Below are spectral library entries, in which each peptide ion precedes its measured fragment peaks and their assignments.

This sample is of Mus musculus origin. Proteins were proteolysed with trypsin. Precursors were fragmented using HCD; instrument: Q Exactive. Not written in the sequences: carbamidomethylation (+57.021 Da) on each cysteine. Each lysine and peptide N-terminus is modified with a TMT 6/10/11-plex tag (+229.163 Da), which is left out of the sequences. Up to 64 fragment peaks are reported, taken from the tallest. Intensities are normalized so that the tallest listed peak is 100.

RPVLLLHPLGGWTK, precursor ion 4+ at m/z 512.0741
102.404:1
110.071:100 imm H
120.081:9
132.081:2
136.075:4
159.091:13 imm W
166.061:1
175.119:2
183.149:25 int. PL-CO
211.144:4 int. PL
216.113:1
223.155:1
230.170:18 whole tag
235.118:3 int. HP
248.180:20
268.165:3 int. PLG
323.691:2 y3-NH3++
325.186:2 int. PLGG
334.244:3
338.909:1
343.253:1
344.248:2
348.241:4 b4++
353.572:3 b7+++
354.031:1
369.245:1
376.275:23 y1
385.923:2 b8+++
386.271:4 b1
390.786:7
404.290:2
404.783:17 b5++
414.286:4
433.296:2
447.328:8
459.314:1 y2-H2O
460.825:2
461.325:37 b6++
473.327:2
477.322:24 y2
480.314:2
483.270:2
507.860:2
515.857:14
521.341:1 b7-NH3++
529.854:30 b7++
601.338:2
663.401:4 y3
670.362:2
678.450:2 b4-NH3
695.475:3 b4
714.421:1
720.423:6 y4
777.444:27 y5
780.564:4 a5
785.459:1
791.532:3 b5-NH3
808.559:11 b5
890.527:5 y6
893.648:13 a6
904.616:2 b6-NH3
921.642:25 b6
1030.698:1
1058.700:2 b7
ID confidence: 0.99

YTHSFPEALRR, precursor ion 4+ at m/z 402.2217
107.049:2
110.071:100 imm H
111.055:7
112.087:6 imm R-NH3
115.087:3
116.071:3
120.081:18 imm F
136.075:7 imm Y
156.076:2
157.108:3 y1-H2O
158.092:4 y1-NH3
162.091:2
173.149:2
175.119:29 y1
199.107:6 int. PE-CO
202.107:2
207.113:24 int. SF-CO
227.102:7 int. PE
230.170:23 whole tag
235.107:2 int. SF
239.114:2 int. TH
248.180:21
258.174:13 y4++
262.151:3
280.163:3
293.170:3
298.139:4 int. PEA
301.207:2
302.176:18
314.193:3 y2-NH3
316.173:10 b3++
336.687:3
345.691:3
350.684:8 b4-H2O++
359.238:3
359.689:7 b4++
362.708:9 y6-NH3++
365.238:7 a1
371.221:30 y6++
376.275:7
391.251:4
393.233:21 b1
397.719:3 prec-H2O++++
410.220:8
424.218:3 b5-H2O++
427.276:3 y3-NH3
444.755:6 y7++
450.255:8
450.291:3
466.286:7 a2
476.270:8 b2-H2O
488.271:12 y8++
493.297:3
494.280:22 b2
498.314:7 y4-NH3
515.340:3 y4
567.324:3 int. PEALR
584.351:3
585.333:5
627.356:6 y5-NH3
631.338:2 b3
644.383:2 y5
724.409:5 y6-NH3
741.435:5 y6
ID confidence: 0.99

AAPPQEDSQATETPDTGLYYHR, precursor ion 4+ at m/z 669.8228
101.071:6 imm Q
102.055:6 imm E
105.066:3
110.071:5 imm H
136.075:4 imm Y
155.081:5 int. AT-H2O
173.092:3 int. AT
175.119:15 y1
185.092:5 int. PD-CO
203.066:4 int. DS
203.102:6 int. TE-CO
213.086:10 int. PD
216.097:8 int. SQ
226.118:5 int. PQ
227.066:3
230.170:17 whole tag
231.097:12 int. TE
235.152:29
273.212:3 a1
283.678:8
284.123:6
292.191:8
301.207:12 b1
312.177:6 y2
313.114:5 int. DSQ-H2O
314.097:3
314.134:5 int. TPD
323.171:5 int. PPQ
331.124:3 int. DSQ
344.249:8 a2
347.707:6
359.212:5
371.240:5
372.244:100 b2
376.275:3
412.228:3
440.804:9
452.212:3 int. PPQE
469.296:16 b3
475.240:8 y3
522.275:5
561.271:8 y9++
567.240:5 int. PPQED
602.698:7
631.340:3
638.303:10 y4
659.334:7
667.894:5
671.859:4
673.391:8
694.407:12 b5
751.387:3 y5
808.408:9 y6
823.448:3 b6
840.125:3
840.458:9
871.412:4
909.456:19 y7
938.475:3 b7
1024.481:7 y8
1121.535:29 y9
1222.582:7 y10
1351.627:3 y11
1452.676:3 y12
ID confidence: 0.99

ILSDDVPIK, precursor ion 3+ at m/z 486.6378
110.071:8
120.081:11
164.948:2
165.360:2
173.149:4
175.118:3
175.156:3
183.149:47 int. PI-CO
188.159:2
203.066:2 int. SD
204.103:2
211.144:9 int. PI
230.170:47 whole tag
231.061:2 int. DD
248.180:12
257.171:2
257.650:2
258.359:2
293.709:20 y3++
312.129:2
315.259:18 a1
318.092:2 int. SDD
331.253:2
336.597:2
337.349:2
337.493:2
343.254:37 b1
375.272:4
376.275:100 y1
428.342:2 a2
456.337:18 b2
458.284:2
459.483:2
475.343:13
476.225:4
489.359:51 y2
499.343:2
513.334:4
515.301:2
525.358:4 b3-H2O
543.369:8 b3
585.372:2
586.411:54 y3
587.342:3
588.426:5
656.314:4
658.396:22 b4
659.818:2
660.202:2
661.041:2
661.438:3
674.323:2
685.481:5 y4
701.437:9
728.371:2
745.396:4
755.411:2 b5-H2O
772.419:3
773.423:95 b5
844.493:2 a6
872.491:3 b6
1030.581:2
1031.458:2
1033.867:2
ID confidence: 0.99